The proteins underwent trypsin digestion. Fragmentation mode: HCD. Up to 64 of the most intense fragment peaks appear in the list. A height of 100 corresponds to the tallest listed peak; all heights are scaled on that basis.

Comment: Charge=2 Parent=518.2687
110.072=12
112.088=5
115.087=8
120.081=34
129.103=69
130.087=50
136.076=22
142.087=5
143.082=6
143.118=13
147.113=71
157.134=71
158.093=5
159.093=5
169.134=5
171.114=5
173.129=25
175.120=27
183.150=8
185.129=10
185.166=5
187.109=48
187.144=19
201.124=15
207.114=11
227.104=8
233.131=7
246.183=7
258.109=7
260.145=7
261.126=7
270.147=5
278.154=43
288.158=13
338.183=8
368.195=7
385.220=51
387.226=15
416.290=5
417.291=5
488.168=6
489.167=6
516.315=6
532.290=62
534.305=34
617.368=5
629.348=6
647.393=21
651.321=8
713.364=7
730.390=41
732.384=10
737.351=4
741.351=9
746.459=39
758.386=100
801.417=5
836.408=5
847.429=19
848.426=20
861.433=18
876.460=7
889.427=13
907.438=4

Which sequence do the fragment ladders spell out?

Precursor (2+) at m/z 518.2687: neutral mass 1034.523 Da.

The y ladder begins at 19.018 (water plus a proton) and is read from the C-terminus:
y1 147.113: +128.095 = K
y2 278.154: +131.041 = M
y? 651.321: +373.167 = a stretch of undetermined residues
Mass difference, last y ion to MH+: 384.21 = a stretch of undetermined residues

b fragments, read from the N-terminus, starting with one proton (1.007):
b? 385.220: +384.213 = a stretch of undetermined residues
b? 532.290: +147.070 = F
b? 629.348: +97.058 = P
b? 758.386: +129.038 = E
b? 889.427: +131.041 = M
Subtracting water and the last b ion from MH+: 128.09 = K

Reading, N- to C-terminus: <384.213>FPEMK (unresolved stretches are given as masses).

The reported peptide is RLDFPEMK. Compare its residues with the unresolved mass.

RLD accounts for the 384.213 gap (calc. 384.212).
The peptide's calculated mass is 1034.522 Da.

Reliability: 99%
Assigned peaks:
ion	m/z
y1+	147.113
y2+	278.154
y5+	651.321
b3+	385.220
b4+	532.290
b5+	629.348
b6+	758.386
b7+	889.427
y1-H2O+	129.103
y1-NH3+	130.087
y2-H2O+	260.145
y2-NH3+	261.126
b3-NH3+	368.195
a6+	730.390
a7+	861.433
immonium R-NH3	112.088
immonium F	120.081